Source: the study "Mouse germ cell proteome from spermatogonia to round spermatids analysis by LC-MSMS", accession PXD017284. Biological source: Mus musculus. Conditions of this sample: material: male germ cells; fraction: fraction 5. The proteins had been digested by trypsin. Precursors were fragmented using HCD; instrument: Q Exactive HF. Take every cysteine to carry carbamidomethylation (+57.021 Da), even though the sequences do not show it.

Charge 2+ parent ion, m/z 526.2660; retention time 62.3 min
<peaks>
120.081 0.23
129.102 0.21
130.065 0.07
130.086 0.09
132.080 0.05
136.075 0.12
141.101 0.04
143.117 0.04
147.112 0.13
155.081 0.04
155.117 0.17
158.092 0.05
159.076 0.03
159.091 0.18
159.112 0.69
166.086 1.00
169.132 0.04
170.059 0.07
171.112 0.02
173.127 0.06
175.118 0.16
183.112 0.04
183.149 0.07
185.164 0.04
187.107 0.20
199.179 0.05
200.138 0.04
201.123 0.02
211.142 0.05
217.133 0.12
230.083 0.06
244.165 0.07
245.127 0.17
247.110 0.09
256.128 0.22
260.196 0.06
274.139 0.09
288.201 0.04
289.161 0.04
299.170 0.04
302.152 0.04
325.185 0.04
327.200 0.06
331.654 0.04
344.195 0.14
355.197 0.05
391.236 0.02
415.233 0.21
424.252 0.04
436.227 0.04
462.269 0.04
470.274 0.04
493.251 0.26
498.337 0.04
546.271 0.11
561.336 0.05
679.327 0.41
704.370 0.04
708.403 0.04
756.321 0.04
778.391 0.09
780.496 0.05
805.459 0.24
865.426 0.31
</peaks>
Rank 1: SVSVWGFGGR
Estimated confidence: 99%
Modifications: none
Calculated monoisotopic mass: 1050.5247 Da
Explained intensity: 41%
Cleavages seen: 7 of 9
Organism: Mus musculus
Neutral mass: 1050.517 Da
Annotated peaks:
159.112 → a2
679.327 → y6
865.426 → y8
493.251 → y5
120.081 → immonium F
256.128 → b3-H2O
187.107 → b2
159.091 → immonium W
175.118 → y1
274.139 → b3
778.391 → y7
355.197 → b4-H2O
158.092 → y1-NH3
331.654 → y6-NH3(2+)
436.227 → y4
289.161 → y3